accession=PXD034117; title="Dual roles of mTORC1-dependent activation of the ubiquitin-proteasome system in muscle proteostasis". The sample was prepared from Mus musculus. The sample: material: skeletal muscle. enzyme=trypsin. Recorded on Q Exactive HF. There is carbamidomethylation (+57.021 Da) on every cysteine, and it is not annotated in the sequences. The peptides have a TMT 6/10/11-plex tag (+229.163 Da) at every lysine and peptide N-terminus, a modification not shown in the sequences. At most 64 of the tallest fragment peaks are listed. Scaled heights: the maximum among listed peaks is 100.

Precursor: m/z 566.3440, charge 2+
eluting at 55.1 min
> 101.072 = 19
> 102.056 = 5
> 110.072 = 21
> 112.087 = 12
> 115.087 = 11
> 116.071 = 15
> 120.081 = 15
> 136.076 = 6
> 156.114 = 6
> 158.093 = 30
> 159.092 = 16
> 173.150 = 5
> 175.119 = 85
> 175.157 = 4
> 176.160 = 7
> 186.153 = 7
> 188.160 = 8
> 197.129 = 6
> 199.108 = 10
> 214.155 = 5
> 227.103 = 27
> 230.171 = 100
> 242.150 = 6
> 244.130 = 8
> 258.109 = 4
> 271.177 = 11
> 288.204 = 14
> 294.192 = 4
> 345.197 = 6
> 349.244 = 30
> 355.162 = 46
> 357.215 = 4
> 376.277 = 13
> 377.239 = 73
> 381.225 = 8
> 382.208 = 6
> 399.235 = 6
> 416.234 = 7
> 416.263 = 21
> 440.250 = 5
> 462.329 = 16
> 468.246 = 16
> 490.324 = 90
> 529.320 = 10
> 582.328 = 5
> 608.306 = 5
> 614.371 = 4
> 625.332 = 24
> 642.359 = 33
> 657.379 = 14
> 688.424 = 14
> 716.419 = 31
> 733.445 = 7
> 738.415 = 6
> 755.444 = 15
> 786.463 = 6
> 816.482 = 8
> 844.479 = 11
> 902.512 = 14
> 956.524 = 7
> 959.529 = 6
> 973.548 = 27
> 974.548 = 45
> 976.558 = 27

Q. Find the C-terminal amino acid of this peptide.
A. Arginine, written R.

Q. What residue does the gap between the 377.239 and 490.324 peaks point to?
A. Subtraction gives 113.085, which matches the residue mass of leucine or isoleucine (L/I) (113.084).

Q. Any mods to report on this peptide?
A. No, nothing to report.

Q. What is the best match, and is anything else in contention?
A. {"FLPEQLR": "99%"}

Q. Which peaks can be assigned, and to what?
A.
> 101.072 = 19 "Q immonium"
> 102.056 = 5 "E immonium"
> 110.072 = 21 "unknown"
> 112.087 = 12 "R-NH3 immonium"
> 115.087 = 11 "unknown"
> 116.071 = 15 "unknown"
> 120.081 = 15 "F immonium"
> 136.076 = 6 "unknown"
> 156.114 = 6 "unknown"
> 158.093 = 30 "y1-NH3"
> 159.092 = 16 "unknown"
> 173.150 = 5 "unknown"
> 175.119 = 85 "y1"
> 175.157 = 4 "unknown"
> 176.160 = 7 "unknown"
> 186.153 = 7 "unknown"
> 188.160 = 8 "unknown"
> 197.129 = 6 "unknown"
> 199.108 = 10 "internal-PE-CO"
> 214.155 = 5 "internal-QL-CO"
> 227.103 = 27 "internal-PE"
> 230.171 = 100 "tag ion"
> 242.150 = 6 "internal-QL"
> 244.130 = 8 "unknown"
> 258.109 = 4 "internal-EQ"
> 271.177 = 11 "y2-NH3"
> 288.204 = 14 "y2"
> 294.192 = 4 "unknown"
> 345.197 = 6 "unknown"
> 349.244 = 30 "a1"
> 355.162 = 46 "internal-PEQ"
> 357.215 = 4 "unknown"
> 376.277 = 13 "unknown"
> 377.239 = 73 "b1"
> 381.225 = 8 "unknown"
> 382.208 = 6 "unknown"
> 399.235 = 6 "y3-NH3"
> 416.234 = 7 "unknown"
> 416.263 = 21 "y3"
> 440.250 = 5 "unknown"
> 462.329 = 16 "a2"
> 468.246 = 16 "internal-LPEQ"
> 490.324 = 90 "b2"
> 529.320 = 10 "unknown"
> 582.328 = 5 "unknown"
> 608.306 = 5 "unknown"
> 614.371 = 4 "unknown"
> 625.332 = 24 "y5-NH3"
> 642.359 = 33 "y5"
> 657.379 = 14 "unknown"
> 688.424 = 14 "a4"
> 716.419 = 31 "b4"
> 733.445 = 7 "unknown"
> 738.415 = 6 "y6-NH3"
> 755.444 = 15 "y6"
> 786.463 = 6 "unknown"
> 816.482 = 8 "a5"
> 844.479 = 11 "b5"
> 902.512 = 14 "unknown"
> 956.524 = 7 "unknown"
> 959.529 = 6 "unknown"
> 973.548 = 27 "unknown"
> 974.548 = 45 "unknown"
> 976.558 = 27 "unknown"